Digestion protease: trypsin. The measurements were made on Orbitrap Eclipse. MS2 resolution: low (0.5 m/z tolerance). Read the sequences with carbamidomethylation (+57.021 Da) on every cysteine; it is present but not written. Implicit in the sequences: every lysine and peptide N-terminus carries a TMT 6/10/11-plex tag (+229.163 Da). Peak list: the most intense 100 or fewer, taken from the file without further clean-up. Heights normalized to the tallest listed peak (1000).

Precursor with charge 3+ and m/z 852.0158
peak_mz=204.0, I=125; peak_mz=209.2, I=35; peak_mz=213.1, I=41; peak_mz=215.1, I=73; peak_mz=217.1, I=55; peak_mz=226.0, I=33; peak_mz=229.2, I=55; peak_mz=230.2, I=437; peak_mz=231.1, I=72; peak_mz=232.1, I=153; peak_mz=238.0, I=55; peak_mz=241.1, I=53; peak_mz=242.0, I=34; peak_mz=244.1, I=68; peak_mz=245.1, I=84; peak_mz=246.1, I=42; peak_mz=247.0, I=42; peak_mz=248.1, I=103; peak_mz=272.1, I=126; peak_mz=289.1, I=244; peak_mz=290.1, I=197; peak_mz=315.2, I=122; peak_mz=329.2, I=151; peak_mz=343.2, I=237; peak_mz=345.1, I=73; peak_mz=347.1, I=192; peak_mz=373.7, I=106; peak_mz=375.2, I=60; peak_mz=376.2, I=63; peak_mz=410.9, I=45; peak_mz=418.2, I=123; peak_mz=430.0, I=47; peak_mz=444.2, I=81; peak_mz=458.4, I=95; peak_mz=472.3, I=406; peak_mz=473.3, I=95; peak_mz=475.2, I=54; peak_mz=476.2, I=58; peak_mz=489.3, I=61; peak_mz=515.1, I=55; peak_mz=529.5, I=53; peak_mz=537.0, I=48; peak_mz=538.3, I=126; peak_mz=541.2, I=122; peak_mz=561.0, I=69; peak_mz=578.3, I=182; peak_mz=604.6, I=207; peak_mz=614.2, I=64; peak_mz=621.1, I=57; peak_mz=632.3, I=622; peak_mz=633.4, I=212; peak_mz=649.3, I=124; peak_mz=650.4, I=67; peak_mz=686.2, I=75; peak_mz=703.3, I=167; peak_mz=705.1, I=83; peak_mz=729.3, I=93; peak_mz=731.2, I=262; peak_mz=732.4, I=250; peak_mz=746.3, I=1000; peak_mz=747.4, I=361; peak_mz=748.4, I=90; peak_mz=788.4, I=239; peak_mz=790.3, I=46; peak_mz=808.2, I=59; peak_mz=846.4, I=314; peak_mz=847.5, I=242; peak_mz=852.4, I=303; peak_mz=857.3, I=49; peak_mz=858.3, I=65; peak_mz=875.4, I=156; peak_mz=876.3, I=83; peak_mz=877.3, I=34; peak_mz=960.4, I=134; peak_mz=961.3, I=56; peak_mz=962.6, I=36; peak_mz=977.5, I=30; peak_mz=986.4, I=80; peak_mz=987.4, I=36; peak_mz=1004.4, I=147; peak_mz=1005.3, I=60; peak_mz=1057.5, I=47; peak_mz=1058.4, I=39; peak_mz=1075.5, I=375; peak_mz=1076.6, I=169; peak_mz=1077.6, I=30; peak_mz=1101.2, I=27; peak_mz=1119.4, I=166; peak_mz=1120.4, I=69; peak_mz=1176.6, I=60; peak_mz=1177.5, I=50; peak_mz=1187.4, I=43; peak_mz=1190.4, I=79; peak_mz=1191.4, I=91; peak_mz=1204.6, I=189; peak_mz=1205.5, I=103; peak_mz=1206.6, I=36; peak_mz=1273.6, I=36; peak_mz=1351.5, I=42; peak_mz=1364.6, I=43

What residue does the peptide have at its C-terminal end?
Residue: arginine (R).

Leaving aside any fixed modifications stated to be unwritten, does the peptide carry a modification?
No, there is none to report.

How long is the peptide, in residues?
20 residues in total.

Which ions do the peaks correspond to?
232.1 is y2; 289.1 is y3; 418.2 is y4; 578.3 is y5; 649.3 is y6; 746.3 is y7; 373.7 is y7++; 875.4 is y8; 1004.4 is y9; 1119.4 is y10; 343.2 is b1; 472.3 is b2; 632.3 is b3; 846.4 is b5; 960.4 is b6; 1075.5 is b7; 538.3 is b7++; 1204.6 is b8; 1364.6 is b9; 215.1 is y2-NH3; 272.1 is y3-NH3; 729.3 is y7-NH3; 858.3 is y8-NH3; 986.4 is y9-H2O; 1057.5 is b7-H2O; 315.2 is a1; 444.2 is a2; 731.2 is y13-H2O++ or b4; 473.3 is b2 isotope; 633.4 is b3 isotope; 650.4 is y6 isotope; 747.4 is y7 isotope; 876.3 is y8 isotope; 961.3 is b6 isotope; 1005.3 is y9 isotope; 1076.6 is b7 isotope; 1120.4 is y10 isotope; 1205.5 is b8 isotope

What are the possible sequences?
LECVDNDECADEEPACEGGR
Certainty: 0.99
Other contenders: -